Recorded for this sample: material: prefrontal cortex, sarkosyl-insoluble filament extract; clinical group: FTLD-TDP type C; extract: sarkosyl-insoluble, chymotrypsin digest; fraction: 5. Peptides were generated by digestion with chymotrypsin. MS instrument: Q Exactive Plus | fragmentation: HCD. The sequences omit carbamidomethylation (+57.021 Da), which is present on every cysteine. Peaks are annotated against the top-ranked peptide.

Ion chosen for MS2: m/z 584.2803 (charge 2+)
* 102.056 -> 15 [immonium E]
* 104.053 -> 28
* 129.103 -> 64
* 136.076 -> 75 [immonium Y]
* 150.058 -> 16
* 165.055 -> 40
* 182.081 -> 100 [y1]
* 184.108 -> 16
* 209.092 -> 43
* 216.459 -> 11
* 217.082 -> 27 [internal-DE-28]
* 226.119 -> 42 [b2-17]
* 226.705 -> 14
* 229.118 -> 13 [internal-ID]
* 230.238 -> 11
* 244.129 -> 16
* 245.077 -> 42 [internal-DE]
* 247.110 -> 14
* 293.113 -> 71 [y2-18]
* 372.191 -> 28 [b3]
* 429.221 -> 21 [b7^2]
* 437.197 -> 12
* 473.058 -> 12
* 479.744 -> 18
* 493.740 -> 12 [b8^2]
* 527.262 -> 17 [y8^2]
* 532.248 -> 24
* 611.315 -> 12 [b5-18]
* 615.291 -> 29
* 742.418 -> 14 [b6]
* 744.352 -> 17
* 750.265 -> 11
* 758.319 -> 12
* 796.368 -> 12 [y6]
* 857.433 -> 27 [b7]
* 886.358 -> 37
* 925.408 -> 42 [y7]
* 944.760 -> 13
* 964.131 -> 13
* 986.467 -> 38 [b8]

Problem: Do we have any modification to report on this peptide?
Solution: Negative.

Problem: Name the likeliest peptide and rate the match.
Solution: NKEKEIDEY
P(correct): 90%
Close rivals: none

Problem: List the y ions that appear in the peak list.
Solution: y1, y6, y7 and y8.